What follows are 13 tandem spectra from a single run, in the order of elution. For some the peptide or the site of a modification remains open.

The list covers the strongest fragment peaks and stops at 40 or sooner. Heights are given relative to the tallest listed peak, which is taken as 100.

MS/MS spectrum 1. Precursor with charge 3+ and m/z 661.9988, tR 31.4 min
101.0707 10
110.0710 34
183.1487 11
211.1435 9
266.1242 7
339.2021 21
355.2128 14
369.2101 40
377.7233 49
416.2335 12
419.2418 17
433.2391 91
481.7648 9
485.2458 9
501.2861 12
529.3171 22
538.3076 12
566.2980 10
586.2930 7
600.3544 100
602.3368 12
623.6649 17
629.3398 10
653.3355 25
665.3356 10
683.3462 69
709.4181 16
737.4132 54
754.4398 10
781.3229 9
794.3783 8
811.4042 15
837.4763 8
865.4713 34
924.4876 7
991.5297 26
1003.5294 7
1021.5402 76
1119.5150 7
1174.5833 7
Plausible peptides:
* [TMT6plex]-GEIAHQPLQPTGPS[Phospho]SR, probability 60%
* [TMT6plex]-GEIAHQPLQPTGPSS[Phospho]R, probability 35%
Taxon: Mus musculus
Assigned peaks (best match): immonium Q at 101.0707, immonium H at 110.0710, internal PL-CO at 183.1487, internal PL at 211.1435, internal HQ at 266.1242, internal QPL at 339.2021, b5^2 at 369.2101, b2 at 416.2335, b6^2 at 433.2391, b7^2 at 481.7648, y5-H3PO4 at 485.2458, b3 at 529.3171, b8^2 at 538.3076, y6-H3PO4 at 586.2930, b4 at 600.3544, b9^2 at 602.3368, p-H3PO4^3 at 629.3398, y7-H3PO4 at 683.3462, a5 at 709.4181, b5 at 737.4132, y7 at 781.3229, y8-H3PO4 at 811.4042, a6 at 837.4763, b6 at 865.4713, y9-H3PO4 at 924.4876, y10-H3PO4 at 1021.5402, y10 at 1119.5150

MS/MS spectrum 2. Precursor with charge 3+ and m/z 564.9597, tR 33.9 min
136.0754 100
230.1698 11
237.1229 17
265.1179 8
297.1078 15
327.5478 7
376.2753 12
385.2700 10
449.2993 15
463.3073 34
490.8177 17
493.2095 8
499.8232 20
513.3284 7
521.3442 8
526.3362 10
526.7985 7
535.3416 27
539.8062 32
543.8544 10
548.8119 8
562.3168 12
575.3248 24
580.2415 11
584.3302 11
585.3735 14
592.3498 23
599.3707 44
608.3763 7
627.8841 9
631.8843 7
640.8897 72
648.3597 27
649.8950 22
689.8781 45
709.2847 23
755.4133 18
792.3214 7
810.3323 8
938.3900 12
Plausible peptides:
* [TMT6plex]-K[TMT6plex]IS[Phospho]QTAQTYD, probability 99%
Modifications: a TMT 6/10/11-plex tag on the N-terminus, a TMT 6/10/11-plex tag on K1 and phosphorylation on S3
Molecular formula: C65[13C]8H120N15[15N]2O26P
Monoisotopic mass: 1691.8537 Da
Explained intensity: 56%
Taxon: Mus musculus
Stretches of unproven order: K1-T5, Y9-D10
Assigned peaks: immonium Y at 136.0754, tag ion at 230.1698, internal TY-CO at 237.1229, internal TY at 265.1179, y2 at 297.1078, b3-H3PO4^2 at 385.2700, b4-H3PO4^2 at 449.2993, b5-H3PO4^2 at 499.8232, b6-H3PO4^2 at 535.3416, b5-H2O^2 at 539.8062, b5^2 at 548.8119, b6-H2O^2 at 575.3248, b6^2 at 584.3302, b7-H3PO4^2 at 599.3707, b7^2 at 648.3597, b8-H3PO4^2 at 649.8950, b8-H2O^2 at 689.8781

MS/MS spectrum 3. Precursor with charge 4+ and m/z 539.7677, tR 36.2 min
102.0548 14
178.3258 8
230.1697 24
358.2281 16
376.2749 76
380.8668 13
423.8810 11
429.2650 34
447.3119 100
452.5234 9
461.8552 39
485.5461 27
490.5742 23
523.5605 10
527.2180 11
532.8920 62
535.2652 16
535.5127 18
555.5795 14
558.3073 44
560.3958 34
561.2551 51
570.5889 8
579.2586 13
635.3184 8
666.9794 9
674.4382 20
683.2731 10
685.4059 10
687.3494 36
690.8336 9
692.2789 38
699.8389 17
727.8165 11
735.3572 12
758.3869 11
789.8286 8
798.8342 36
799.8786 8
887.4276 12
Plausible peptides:
* [TMT6plex]-QAEEAEEQSNVNLAK[TMT6plex] and a calcium ion in place of two protons (+37.947 Da), position not fixed by the fragments, probability 90%
Assigned peaks: immonium E at 102.0548, tag ion at 230.1697, b1 at 358.2281, y1 at 376.2749, b2 at 429.2650, y2 at 447.3119, p-H2O^4 at 535.2652, p-NH3^4 at 535.5127, b3 at 558.3073, y3 at 560.3958, y9^2 at 635.3184, y4 at 674.4382, b4 at 687.3494, y10-H2O^2 at 690.8336, y10^2 at 699.8389, y11^2 at 735.3572, b5 at 758.3869, y12^2 at 799.8786, b6 at 887.4276

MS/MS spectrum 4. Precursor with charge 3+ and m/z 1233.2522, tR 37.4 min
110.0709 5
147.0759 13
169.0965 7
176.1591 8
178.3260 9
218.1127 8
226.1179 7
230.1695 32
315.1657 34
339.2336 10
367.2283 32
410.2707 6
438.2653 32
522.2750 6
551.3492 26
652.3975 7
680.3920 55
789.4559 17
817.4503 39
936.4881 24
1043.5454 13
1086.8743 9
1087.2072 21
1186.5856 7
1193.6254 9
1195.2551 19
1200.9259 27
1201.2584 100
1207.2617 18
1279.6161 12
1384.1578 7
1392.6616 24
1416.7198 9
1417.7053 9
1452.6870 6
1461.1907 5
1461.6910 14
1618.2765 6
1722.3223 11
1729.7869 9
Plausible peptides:
* [TMT6plex]-HALEHPEPESEQN[Deamidated]GLERPGSGRET[Phospho]PQPIPAQ, probability 80%
* [TMT6plex]-HALEHPEPESEQNGLERPGS[Phospho]GRETPQPIPAQ via the M+1 peak, probability 5%
Taxon: Mus musculus
Assigned peaks (best match): immonium H at 110.0709, y1 at 147.0759, internal PA at 169.0965, y2 at 218.1127, internal PQ at 226.1179, tag ion at 230.1695, y3 at 315.1657, a1 at 339.2336, b1 at 367.2283, a2 at 410.2707, b2 at 438.2653, b7^2 at 522.2750, b3 at 551.3492, a4 at 652.3975, b4 at 680.3920, a5 at 789.4559, b5 at 817.4503, y18-H3PO4^2 at 936.4881, b7 at 1043.5454, b23^2 at 1384.1578, y14-H3PO4 at 1416.7198

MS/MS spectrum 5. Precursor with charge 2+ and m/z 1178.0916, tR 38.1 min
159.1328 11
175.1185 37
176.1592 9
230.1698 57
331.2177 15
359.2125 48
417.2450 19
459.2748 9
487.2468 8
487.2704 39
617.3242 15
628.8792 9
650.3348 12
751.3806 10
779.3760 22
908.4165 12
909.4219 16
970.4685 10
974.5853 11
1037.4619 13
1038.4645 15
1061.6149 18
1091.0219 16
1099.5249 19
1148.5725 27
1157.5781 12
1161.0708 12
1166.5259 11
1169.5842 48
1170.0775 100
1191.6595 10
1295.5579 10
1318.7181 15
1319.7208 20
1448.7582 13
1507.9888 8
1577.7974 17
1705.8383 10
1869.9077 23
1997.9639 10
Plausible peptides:
* [TMT6plex]-EQYEEEQESK[TMT6plex]AELQ[Deamidated]R, probability 98%
Modifications: a TMT 6/10/11-plex tag on the N-terminus, a TMT 6/10/11-plex tag on K10 and deamidation on Q14
Molecular formula: C94[13C]8H161N23[15N]2O38
Monoisotopic mass: 2354.1643 Da
Explained intensity: 71%
Taxon: Mus musculus
Stretches of unproven order: Q7-E8, A11-E12, L13-Q14
Assigned peaks: y1 at 175.1185, tag ion at 230.1698, a1 at 331.2177, b1 at 359.2125, y3 at 417.2450, a2 at 459.2748, b2 at 487.2704, y5 at 617.3242, b3 at 650.3348, a4 at 751.3806, b4 at 779.3760, b5 at 908.4165, y6 at 974.5853, b6 at 1037.4619, b6 isotope at 1038.4645, y7 at 1061.6149, b14^2 at 1091.0219, p-NH3^2 at 1169.5842, p-NH3^2 isotope at 1170.0775, y9 at 1318.7181, y9 isotope at 1319.7208, y12 at 1705.8383

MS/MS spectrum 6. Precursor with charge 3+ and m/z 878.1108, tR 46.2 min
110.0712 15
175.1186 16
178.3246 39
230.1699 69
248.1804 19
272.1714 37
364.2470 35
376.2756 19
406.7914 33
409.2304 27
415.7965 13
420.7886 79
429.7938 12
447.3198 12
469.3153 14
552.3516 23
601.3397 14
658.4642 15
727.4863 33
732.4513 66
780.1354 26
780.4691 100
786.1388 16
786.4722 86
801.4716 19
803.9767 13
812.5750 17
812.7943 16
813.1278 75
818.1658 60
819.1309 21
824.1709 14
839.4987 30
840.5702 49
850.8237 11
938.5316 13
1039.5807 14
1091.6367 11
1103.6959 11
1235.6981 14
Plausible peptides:
* [TMT6plex]-AK[TMT6plex]S[Phospho]LPPS[Phospho]PVTHS[Phospho]PLLHPR, probability 99%
Modifications: a TMT 6/10/11-plex tag on the N-terminus, a TMT 6/10/11-plex tag on K2, phosphorylation on S3, phosphorylation on S7 and phosphorylation on S12
Molecular formula: C104[13C]8H187N28[15N]2O36P3
Monoisotopic mass: 2631.3146 Da
Explained intensity: 43%
Taxon: Mus musculus
Stretches of unproven order: A1-K2, S3-S12, P13-L15
Assigned peaks: immonium H at 110.0712, y1 at 175.1186, tag ion at 230.1699, y2 at 272.1714, b3-H3PO4^2 at 364.2470, y3 at 409.2304, b4-H3PO4^2 at 420.7886, b5-H3PO4^2 at 469.3153, b7-H3PO4^2 at 601.3397, b2 at 658.4642, b3-H3PO4 at 727.4863, y6 at 732.4513, y7-H3PO4 at 801.4716, b4-H3PO4 at 840.5702, y9-H3PO4 at 1039.5807, y11-H3PO4 at 1235.6981

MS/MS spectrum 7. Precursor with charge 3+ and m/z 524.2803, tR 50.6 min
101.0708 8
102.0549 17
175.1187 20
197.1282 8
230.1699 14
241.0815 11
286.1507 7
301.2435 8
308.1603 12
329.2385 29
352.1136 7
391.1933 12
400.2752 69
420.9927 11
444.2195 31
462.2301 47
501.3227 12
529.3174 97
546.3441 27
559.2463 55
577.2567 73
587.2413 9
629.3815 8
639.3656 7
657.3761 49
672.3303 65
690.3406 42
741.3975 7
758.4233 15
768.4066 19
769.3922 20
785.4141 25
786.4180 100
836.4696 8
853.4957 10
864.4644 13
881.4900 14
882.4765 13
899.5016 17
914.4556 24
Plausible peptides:
* [TMT6plex]-VAEQELLD[Dehydrated]ASER, probability 80%
Assigned peaks: immonium Q at 101.0708, immonium E at 102.0549, y1 at 175.1187, tag ion at 230.1699, y2-H2O at 286.1507, a1 at 301.2435, b1 at 329.2385, y3 at 391.1933, b2 at 400.2752, y4-H2O at 444.2195, y4 at 462.2301, a3 at 501.3227, b3 at 529.3174, y5 at 559.2463, a4 at 629.3815, b4-H2O at 639.3656, b4 at 657.3761, y6 at 672.3303, a5 at 758.4233, b5-H2O at 768.4066, b5-NH3 at 769.3922, y7 at 785.4141, b5 at 786.4180, b6-H2O at 881.4900, b6-NH3 at 882.4765, b6 at 899.5016, y8 at 914.4556

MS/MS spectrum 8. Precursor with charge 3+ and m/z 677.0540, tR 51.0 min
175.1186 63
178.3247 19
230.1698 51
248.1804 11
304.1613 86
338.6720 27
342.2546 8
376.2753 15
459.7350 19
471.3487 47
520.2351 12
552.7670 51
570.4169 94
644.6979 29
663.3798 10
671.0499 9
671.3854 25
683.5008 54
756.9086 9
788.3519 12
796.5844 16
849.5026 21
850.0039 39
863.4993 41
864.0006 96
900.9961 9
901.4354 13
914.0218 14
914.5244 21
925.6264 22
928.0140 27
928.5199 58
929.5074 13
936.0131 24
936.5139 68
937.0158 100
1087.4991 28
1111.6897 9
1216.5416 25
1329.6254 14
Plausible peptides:
* [TMT6plex]-KLVILEGELERSEER, probability 95%
Modifications: a TMT 6/10/11-plex tag on the N-terminus
Molecular formula: C85[13C]4H154N23[15N]O29
Monoisotopic mass: 2028.1418 Da
Explained intensity: 60%
Taxon: Mus musculus
Stretches of unproven order: K1-L2, G7-E8, L9-E10, S12-E13
Assigned peaks: y1 at 175.1186, tag ion at 230.1698, y2 at 304.1613, y5^2 at 338.6720, b4^2 at 342.2546, y7^2 at 459.7350, b2 at 471.3487, y4 at 520.2351, y9^2 at 552.7670, b3 at 570.4169, p-H2O^3 at 671.0499, b4 at 683.5008, y6-NH3 at 788.3519, b5 at 796.5844, b13^2 at 863.4993, y7-NH3 at 901.4354, b6 at 925.6264, b14^2 at 928.0140, b14^2 isotope at 928.5199, y9-NH3 at 1087.4991, b8 at 1111.6897, y10-NH3 at 1216.5416, y11-NH3 at 1329.6254

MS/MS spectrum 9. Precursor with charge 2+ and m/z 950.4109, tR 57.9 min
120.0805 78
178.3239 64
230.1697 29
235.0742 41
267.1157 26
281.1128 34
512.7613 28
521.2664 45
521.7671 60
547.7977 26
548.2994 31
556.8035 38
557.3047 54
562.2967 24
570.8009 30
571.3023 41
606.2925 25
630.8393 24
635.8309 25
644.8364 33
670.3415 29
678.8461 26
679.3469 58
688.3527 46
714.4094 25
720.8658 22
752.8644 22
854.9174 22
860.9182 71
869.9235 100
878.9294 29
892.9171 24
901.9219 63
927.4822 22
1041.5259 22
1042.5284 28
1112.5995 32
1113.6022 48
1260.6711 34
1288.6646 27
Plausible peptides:
* [TMT6plex]-RAGAEGSS[Phospho]NVFSM[Oxidation]FD, probability 35%
* [TMT6plex]-RAGAEGS[Phospho]SNVFSM[Oxidation]FD, probability 20%
Assigned peaks (best match): immonium F at 120.0805, tag ion at 230.1697, y2 at 281.1128, b9-H3PO4^2 at 521.2664, b10-H3PO4^2 at 570.8009, b10-H3PO4^2 isotope at 571.3023, b5 at 714.4094, b8-H3PO4 at 927.4822, b9-H3PO4 at 1041.5259, b9-H3PO4 isotope at 1042.5284

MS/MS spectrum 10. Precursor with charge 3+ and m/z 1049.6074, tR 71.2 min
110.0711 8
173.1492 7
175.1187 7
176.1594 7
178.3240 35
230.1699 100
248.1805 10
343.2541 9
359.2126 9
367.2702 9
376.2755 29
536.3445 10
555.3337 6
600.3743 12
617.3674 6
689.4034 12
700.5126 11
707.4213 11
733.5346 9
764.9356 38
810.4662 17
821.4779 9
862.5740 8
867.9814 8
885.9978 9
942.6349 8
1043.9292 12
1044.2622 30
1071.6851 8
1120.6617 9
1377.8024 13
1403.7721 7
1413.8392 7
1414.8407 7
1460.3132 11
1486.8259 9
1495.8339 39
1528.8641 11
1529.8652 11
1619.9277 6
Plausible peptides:
* [TMT6plex]-IK[TMT6plex]LEQ[Deamidated]QVDDLEGSLEQEK[TMT6plex]K[TMT6plex], probability 98%
Modifications: a TMT 6/10/11-plex tag on the N-terminus, a TMT 6/10/11-plex tag on K2, deamidation on Q5, a TMT 6/10/11-plex tag on K18 and a TMT 6/10/11-plex tag on K19
Molecular formula: C127[13C]16H240N28[15N]4O45
Monoisotopic mass: 3145.7894 Da
Explained intensity: 61%
Stretches of unproven order: L3-E4, V7-D8, G12-Q16
Assigned peaks: tag ion at 230.1699, b1 at 343.2541, y2^2 at 367.2702, y1 at 376.2755, b5^2 at 536.3445, b6^2 at 600.3743, b2 at 700.5126, b8^2 at 707.4213, y2 at 733.5346, b9^2 at 764.9356, b10^2 at 821.4779, y3 at 862.5740, b11^2 at 885.9978, b4 at 942.6349, p-NH3^3 at 1043.9292, p-NH3^3 isotope at 1044.2622, b5 at 1071.6851, b8 at 1413.8392, b8 isotope at 1414.8407, b9 at 1528.8641, b9 isotope at 1529.8652

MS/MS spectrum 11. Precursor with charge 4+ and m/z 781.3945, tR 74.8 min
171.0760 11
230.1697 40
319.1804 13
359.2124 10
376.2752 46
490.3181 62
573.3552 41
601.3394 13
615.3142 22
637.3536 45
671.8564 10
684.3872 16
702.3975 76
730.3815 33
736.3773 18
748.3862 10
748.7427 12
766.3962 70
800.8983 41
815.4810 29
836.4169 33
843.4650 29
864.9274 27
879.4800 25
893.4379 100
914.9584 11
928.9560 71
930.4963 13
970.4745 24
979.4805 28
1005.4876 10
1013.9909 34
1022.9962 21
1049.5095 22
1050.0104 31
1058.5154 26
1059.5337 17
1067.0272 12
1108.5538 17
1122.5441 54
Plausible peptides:
* [TMT6plex]-ELEEISERLEEAGGAT[Formyl]SAQVEM[Oxidation]NK[TMT6plex], probability 20%
* [TMT6plex]-ELEEISERLEEAGGATS[Formyl]AQVEM[Oxidation]NK[TMT6plex], probability 15%
Assigned peaks (best match): tag ion at 230.1697, y3^2 at 319.1804, b1 at 359.2124, y1 at 376.2752, y2 at 490.3181, y3-CH4SO at 573.3552, b3 at 601.3394, y3 at 637.3536, y4-CH4SO at 702.3975, b4 at 730.3815, y4-H2O at 748.3862, y4 at 766.3962, b5 at 843.4650, b6 at 930.4963, b7 at 1059.5337

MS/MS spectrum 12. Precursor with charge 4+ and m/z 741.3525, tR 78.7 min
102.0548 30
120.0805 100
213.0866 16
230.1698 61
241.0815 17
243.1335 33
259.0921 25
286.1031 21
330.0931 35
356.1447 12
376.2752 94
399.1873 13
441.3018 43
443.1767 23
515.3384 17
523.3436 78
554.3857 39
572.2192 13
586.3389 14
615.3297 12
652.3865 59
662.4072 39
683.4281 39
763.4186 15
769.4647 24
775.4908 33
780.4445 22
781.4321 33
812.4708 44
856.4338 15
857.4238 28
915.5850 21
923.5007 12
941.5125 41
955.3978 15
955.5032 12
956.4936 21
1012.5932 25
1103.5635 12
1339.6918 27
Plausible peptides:
* [TMT6plex]-IEGGS[Phospho]SN[Deamidated]VFSM[Oxidation]FEQTQIQEFK[TMT6plex] via the M+1 peak, probability 85%
Modifications: a TMT 6/10/11-plex tag on the N-terminus, phosphorylation on S5, deamidation on N7, oxidation on M11 and a TMT 6/10/11-plex tag on K21
Molecular formula: C122[13C]8H200N27[15N]2O45PS
Monoisotopic mass: 2960.3921 Da
Explained intensity: 44%
Stretches of unproven order: I1-G4, S5-N7, V8-I17
Assigned peaks: immonium E at 102.0548, immonium F at 120.0805, tag ion at 230.1698, y1 at 376.2752, y2 at 523.3436, b4 at 586.3389, y3 at 652.3865, y4-NH3 at 763.4186, y4 at 780.4445, b7-H3PO4 at 857.4238, b7 at 955.3978, b8-H3PO4 at 956.4936, b9-H3PO4 at 1103.5635

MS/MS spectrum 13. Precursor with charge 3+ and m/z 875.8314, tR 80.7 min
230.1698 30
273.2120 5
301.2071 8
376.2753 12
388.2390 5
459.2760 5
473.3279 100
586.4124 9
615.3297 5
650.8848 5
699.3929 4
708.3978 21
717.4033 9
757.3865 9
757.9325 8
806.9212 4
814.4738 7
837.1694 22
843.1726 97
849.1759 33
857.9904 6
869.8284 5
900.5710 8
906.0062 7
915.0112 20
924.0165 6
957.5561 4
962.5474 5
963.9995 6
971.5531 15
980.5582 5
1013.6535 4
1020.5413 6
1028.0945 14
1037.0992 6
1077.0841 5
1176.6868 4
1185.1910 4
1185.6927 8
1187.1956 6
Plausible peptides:
* [TMT6plex]-ASASS[Phospho]TNLK[TMT6plex]DVLSNLIPK[TMT6plex], probability 50%
* [TMT6plex]-ASAS[Phospho]STNLK[TMT6plex]DVLSNLIPK[TMT6plex], probability 35%
* [TMT6plex]-ASASST[Phospho]NLK[TMT6plex]DVLSNLIPK[TMT6plex], probability 10%
Taxon: Mus musculus
Assigned peaks (best match): tag ion at 230.1698, a1 at 273.2120, b1 at 301.2071, y1 at 376.2753, b2 at 388.2390, b3 at 459.2760, y2 at 473.3279, y3 at 586.4124, b5-H3PO4 at 615.3297, b9-H3PO4^2 at 650.8848, b10-H3PO4^2 at 708.3978, b10^2 at 757.3865, b11-H3PO4^2 at 757.9325, b11^2 at 806.9212, b12-H3PO4^2 at 814.4738, p-H3PO4^3 at 843.1726, b13-H3PO4^2 at 857.9904, p-H2O^3 at 869.8284, y6 at 900.5710, b14-H3PO4^2 at 915.0112, b14^2 at 963.9995, b15-H3PO4^2 at 971.5531, y7 at 1013.6535, b15^2 at 1020.5413, b16-H3PO4^2 at 1028.0945, b16^2 at 1077.0841

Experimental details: Source species: Mus musculus. Sample details: strain: C57BL/6J; material: quadriceps muscle; extract: TiO2 phosphopeptide enrichment (acetyl-lysine flow-through); sex: female; mixed groups: young, aged, aged + Corylin, pooled reference. Peptides were produced with trypsin as the protease. Acquisition was done on Orbitrap Fusion Lumos.